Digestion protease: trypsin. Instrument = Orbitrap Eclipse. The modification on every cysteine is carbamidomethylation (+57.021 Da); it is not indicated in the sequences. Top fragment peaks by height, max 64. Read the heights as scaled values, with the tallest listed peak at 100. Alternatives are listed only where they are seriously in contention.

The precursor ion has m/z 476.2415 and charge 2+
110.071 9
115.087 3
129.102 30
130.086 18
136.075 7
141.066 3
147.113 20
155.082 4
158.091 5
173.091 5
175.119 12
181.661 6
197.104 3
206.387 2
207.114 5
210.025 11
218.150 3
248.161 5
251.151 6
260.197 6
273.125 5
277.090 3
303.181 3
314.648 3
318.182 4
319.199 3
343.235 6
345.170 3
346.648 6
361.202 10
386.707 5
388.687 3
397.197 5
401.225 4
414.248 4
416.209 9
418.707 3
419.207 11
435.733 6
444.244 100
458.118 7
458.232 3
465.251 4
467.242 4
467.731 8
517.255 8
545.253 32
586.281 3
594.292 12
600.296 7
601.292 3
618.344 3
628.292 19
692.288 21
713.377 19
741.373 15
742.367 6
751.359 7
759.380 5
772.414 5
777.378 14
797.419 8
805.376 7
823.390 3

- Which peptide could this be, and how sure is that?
  RGMAEM[+15.9949]LK (0.99)

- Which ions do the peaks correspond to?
  129.102 y1-H2O | 130.086 y1-NH3 | 147.113 y1 | 197.104 b2-NH3 | 260.197 y2 | 273.125 b5^2 | 343.235 y3-CH4SO | 345.170 b3 | 346.648 b6^2 | 416.209 b4 | 444.244 parent-CH4SO^2 | 467.242 parent-H2O^2 | 467.731 parent-NH3^2 | 517.255 a5 | 545.253 b5 | 628.292 b6-CH4SO | 692.288 b6 | 741.373 b7-CH4SO | 777.378 y7-H2O | 805.376 b7

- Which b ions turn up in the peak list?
  b3, b4, b5, b6 and b7.

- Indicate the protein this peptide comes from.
  Pyridoxal 5'-phosphate synthase subunit PdxS (pdxS, P9WII9), residues 16 to 23.

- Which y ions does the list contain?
  y1 and y2.